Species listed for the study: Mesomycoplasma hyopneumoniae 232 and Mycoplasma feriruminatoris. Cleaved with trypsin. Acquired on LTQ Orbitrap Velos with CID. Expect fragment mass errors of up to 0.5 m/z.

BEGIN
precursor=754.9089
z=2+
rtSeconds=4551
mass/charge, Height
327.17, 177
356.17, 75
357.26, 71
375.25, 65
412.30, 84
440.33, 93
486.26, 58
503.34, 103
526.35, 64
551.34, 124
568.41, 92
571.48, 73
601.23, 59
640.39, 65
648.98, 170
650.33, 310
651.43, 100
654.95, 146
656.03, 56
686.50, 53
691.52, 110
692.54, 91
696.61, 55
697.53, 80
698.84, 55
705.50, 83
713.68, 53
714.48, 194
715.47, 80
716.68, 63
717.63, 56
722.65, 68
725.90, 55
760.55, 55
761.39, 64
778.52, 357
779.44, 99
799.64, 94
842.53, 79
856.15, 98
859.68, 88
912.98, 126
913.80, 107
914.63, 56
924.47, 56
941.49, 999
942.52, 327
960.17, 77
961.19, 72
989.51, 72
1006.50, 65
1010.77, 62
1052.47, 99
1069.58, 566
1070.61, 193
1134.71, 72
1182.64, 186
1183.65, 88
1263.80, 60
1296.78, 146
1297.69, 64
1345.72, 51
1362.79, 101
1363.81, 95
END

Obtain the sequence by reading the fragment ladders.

Precursor (2+) at m/z 754.9089: neutral mass 1507.803 Da.

The y series is read from the C-terminus and starts from water plus a proton (19.018):
y(n) 375.25: +356.23 = a stretch of undetermined residues
y(n) 503.34: +128.09 = K/Q
y(n) 650.33: +146.99 = F
y(n) 778.52: +128.19 = K/Q
y(n) 941.49: +162.97 = Y
y(n) 1069.58: +128.09 = K/Q
y(n) 1182.64: +113.06 = L/I
y(n) 1296.78: +114.14 = N
The whole peptide (MH+) lies 212.03 above the last y ion, matching a gap (could be D + P, or L/I + V, in either order)

From a start of one proton (1.007), the b ions read from the N-terminal end:
b(n) 327.17: +326.16 = tentatively Y + Y
b(n) 440.33: +113.16 = L/I
b(n) 568.41: +128.08 = K/Q
b(n) 1006.50: +438.09 = a stretch of undetermined residues
b(n) 1134.71: +128.21 = K/Q
b(n) 1263.80: +129.09 = E
b(n) 1362.79: +98.99 = V
Subtracting water and the last b ion from MH+: 128.01 = K/Q

Reading, N- to C-terminus: {212.03}NL(K/Q)Y(K/Q)F(K/Q)EV(K/Q) (unresolved stretches are given as masses). L stands for leucine or isoleucine, which have the same mass.

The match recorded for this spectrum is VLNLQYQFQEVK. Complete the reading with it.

212.03 Da is VL, whose residues add up to 212.152.
Its calculated mass is 1507.803 Da, and the precursor gives 1507.803.

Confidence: 99%
Explained peaks: 327.17 b3; 375.25 y3; 412.30 a4; 440.33 b4; 486.26 y4-NH3; 503.34 y4; 526.35 y8-H2O(2+); 551.34 b5-NH3; 568.41 b5; 648.98 y10(2+); 650.33 y5; 651.43 y5 13C; 705.50 y11(2+); 714.48 b6-NH3; 715.47 b6-NH3 13C; 760.55 y6-H2O; 761.39 y6-NH3; 778.52 y6; 779.44 y6 13C; 842.53 b7-NH3; 924.47 y7-NH3; 941.49 y7; 942.52 y7 13C; 989.51 b8-NH3; 1006.50 b8; 1052.47 y8-NH3; 1069.58 y8; 1070.61 y8 13C; 1134.71 b9; 1182.64 y9; 1183.65 y9 13C; 1263.80 b10; 1296.78 y10; 1297.69 y10 13C; 1345.72 b11-NH3; 1362.79 b11; 1363.81 b11 13C